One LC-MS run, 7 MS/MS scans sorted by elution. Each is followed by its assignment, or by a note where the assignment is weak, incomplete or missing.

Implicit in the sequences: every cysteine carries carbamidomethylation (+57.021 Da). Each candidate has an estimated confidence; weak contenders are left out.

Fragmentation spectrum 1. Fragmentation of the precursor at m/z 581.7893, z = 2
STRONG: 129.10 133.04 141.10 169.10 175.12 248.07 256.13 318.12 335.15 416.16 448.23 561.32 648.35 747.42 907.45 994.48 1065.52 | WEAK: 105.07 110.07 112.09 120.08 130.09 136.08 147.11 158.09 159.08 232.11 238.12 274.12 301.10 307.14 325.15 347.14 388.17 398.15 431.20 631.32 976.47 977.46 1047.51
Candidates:
#1 PASCVSLLCR (confidence 99%)
Peaks accounted for: 112.09 R-NH3 immonium, 133.04 C(cam) immonium, 141.10 a2, 158.09 y1-NH3, 159.08 AS internal, 169.10 b2, 175.12 y1, 238.12 b3-H2O, 248.07 SC internal, 256.13 b3, 274.12 LC internal, 318.12 y2-NH3, 335.15 y2, 347.14 SCV internal, 388.17 a4, 398.15 b4-H2O, 416.16 b4, 431.20 y3-NH3, 448.23 y3, 561.32 y4, 631.32 y5-NH3, 648.35 y5, 747.42 y6, 907.45 y7, 976.47 y8-H2O, 977.46 y8-NH3, 994.48 y8, 1047.51 y9-H2O, 1065.52 y9

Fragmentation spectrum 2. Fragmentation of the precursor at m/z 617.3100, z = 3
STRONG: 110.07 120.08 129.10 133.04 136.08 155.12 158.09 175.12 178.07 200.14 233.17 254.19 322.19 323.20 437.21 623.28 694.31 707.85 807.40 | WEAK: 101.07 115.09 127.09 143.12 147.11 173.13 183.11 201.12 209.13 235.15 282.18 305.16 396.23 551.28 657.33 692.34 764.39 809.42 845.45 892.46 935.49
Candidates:
#1 [Acetyl]-M[Oxidation]VVNIDNAKLAADDFR (confidence 90%)
Species: Homo sapiens
Peaks accounted for: 120.08 F immonium, 158.09 y1-NH3, 175.12 y1, 200.14 AK internal, 305.16 y2-NH3, 322.19 y2, 437.21 y3, 623.28 y5, 694.31 y6, 807.40 y7, 935.49 y8

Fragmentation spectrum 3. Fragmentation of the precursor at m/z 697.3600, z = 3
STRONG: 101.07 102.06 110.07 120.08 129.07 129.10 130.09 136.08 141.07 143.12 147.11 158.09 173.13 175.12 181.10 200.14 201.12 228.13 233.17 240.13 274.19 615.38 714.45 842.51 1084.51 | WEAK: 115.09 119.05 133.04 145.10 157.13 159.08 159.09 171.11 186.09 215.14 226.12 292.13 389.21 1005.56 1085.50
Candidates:
#1 ADLERQNQEYQVLLDVR selected as M+1 (confidence 90%)
Peaks accounted for: 101.07 Q immonium, 102.06 E immonium, 136.08 Y immonium, 158.09 y1-NH3, 159.08 a2, 175.12 y1, 200.14 QV-CO internal, 228.13 QV internal, 274.19 y2, 292.13 YQ internal, 389.21 y3, 615.38 y5, 714.45 y6, 842.51 y7, 1005.56 y8, 1084.51 b9

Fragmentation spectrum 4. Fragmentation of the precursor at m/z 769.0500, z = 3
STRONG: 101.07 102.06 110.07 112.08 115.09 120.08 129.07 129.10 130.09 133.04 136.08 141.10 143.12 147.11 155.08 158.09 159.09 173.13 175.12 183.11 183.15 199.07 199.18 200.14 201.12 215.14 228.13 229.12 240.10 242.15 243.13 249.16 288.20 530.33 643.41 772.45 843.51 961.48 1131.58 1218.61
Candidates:
#1 QVVSSSEQ[Deamidated]LQSCQAEIIELR (confidence 40%)
#2 QVVSSSEQLQ[Deamidated]SCQAEIIELR (confidence 30%)
#3 QVVSSSEQLQSCQAEIIELR selected as M+1 (confidence 10%)
#4 Q[Deamidated]VVSSSEQLQSCQAEIIELR (confidence 10%)
Peaks accounted for (best match): 101.07 a1, 102.06 E immonium, 133.04 C(cam) immonium, 158.09 y1-NH3, 175.12 y1, 200.14 a2, 228.13 b2, 288.20 y2, 530.33 y4, 643.41 y5, 772.45 y6, 1131.58 y9, 1218.61 y10

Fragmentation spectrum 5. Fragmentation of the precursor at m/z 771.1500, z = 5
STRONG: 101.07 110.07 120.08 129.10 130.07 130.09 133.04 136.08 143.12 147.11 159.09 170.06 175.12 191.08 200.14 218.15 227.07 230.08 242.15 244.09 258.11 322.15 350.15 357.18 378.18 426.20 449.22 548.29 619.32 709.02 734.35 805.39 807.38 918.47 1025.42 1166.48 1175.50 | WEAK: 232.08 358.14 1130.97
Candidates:
#1 YWCNDGKTPGAVNACHLSCSALLQDN[Deamidated]IADAVACAK (confidence 35%)
#2 YWCNDGKTPGAVNACHLSCSALLQDNIADAVACAK selected as M+1 (confidence 25%)
#3 YWCNDGKTPGAVNACHLSCSALLQ[Deamidated]DNIADAVACAK (confidence 25%)
#4 YWCNDGKTPGAVN[Deamidated]ACHLSCSALLQDNIADAVACAK (confidence 10%)
Species: Homo sapiens
Peaks accounted for (best match): 101.07 Q immonium, 110.07 H immonium, 129.10 y1-H2O, 130.09 y1-NH3, 133.04 C(cam) immonium, 136.08 Y immonium, 147.11 y1, 159.09 W immonium, 200.14 y2-H2O, 218.15 y2, 230.08 ND internal, 232.08 AC internal, 242.15 LQ internal, 244.09 QD internal, 258.11 ADA internal, 322.15 a2, 350.15 b2, 357.18 LQD internal, 378.18 y3, 449.22 y4, 548.29 y5, 619.32 y6, 734.35 y7, 805.39 y8, 918.47 y9, 1025.42 b8, 1130.97 b20-H2O(2+), 1166.48 b21-H2O(2+), 1175.50 b21(2+)

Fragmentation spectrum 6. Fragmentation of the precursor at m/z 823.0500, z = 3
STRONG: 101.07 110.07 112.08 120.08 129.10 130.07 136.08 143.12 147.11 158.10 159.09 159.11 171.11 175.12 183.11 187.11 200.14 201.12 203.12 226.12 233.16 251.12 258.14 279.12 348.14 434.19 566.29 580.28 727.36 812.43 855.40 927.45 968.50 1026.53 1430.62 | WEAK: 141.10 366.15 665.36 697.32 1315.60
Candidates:
#1 FMSVLDTNKDCEVDFVEYVR selected as M+1 (confidence 90%)
Species: Homo sapiens
Peaks accounted for: 120.08 F immonium, 136.08 Y immonium, 158.10 y1-NH3, 159.11 SV-CO internal, 175.12 y1, 187.11 SV internal, 251.12 a2, 279.12 b2, 348.14 b3-H2O, 366.15 b3, 566.29 y4, 665.36 y5, 812.43 y6, 927.45 y7, 1026.53 y8, 1315.60 y10, 1430.62 y11

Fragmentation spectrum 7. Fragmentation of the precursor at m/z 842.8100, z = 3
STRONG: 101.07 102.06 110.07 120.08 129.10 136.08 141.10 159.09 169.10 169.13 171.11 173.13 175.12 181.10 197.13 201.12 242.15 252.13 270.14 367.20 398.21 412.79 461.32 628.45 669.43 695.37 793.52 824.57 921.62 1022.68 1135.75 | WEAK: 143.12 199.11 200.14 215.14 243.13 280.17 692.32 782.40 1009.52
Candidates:
#1 [Acetyl]-M[Oxidation]SVQPTVSLGGFEITPPVVLRLK (confidence 60%)
#2 none of these (confidence 40%)
Peaks accounted for: 101.07 Q immonium, 102.06 E immonium, 120.08 F immonium, 129.10 y1-H2O, 143.12 LG-CO internal, 169.13 PV-CO internal, 171.11 LG internal, 173.13 TV-CO internal, 181.10 PT-H2O internal, 197.13 PV internal, 199.11 PT internal, 200.14 y3-NH3(2+), 201.12 TV internal, 215.14 IT internal, 243.13 EI internal, 412.79 y7(2+), 461.32 y8(2+), 628.45 y5, 824.57 y7, 921.62 y8, 1022.68 y9, 1135.75 y10

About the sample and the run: The sample was obtained from Homo sapiens. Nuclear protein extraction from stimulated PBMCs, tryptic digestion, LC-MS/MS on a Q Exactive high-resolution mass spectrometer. Proteolysis was carried out with trypsin. Fragmentation was carried out by HCD.